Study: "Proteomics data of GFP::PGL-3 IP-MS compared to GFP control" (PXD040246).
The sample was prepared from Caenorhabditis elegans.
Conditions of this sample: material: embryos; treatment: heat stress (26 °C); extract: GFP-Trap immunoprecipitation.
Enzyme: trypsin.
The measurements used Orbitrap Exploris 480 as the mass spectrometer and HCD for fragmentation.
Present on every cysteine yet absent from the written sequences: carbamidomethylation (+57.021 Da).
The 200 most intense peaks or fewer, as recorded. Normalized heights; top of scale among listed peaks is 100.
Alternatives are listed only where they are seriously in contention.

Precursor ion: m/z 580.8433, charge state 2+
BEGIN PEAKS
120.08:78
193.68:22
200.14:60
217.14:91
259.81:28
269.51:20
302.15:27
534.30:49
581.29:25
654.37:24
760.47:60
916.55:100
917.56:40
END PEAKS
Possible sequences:
1) MIGVLLPYVR - 0.90
Modifications: none
Elemental formula: C55H93N13O12S
Calculated mass: 1159.6787 Da
Precursor error: -5.8 ppm
Share of listed intensity explained: 59%
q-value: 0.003
From protein: Innexin-5 (inx-5, Q23027)
Taxon: Caenorhabditis elegans
Measured neutral mass: 1159.672 Da
Residues whose order the peaks leave open: M1-I2, P7-R10
Assignments: 534.30: y4; 760.47: y6; 916.55: y8; 302.15: b3; 217.14: a2; 917.56: y8+i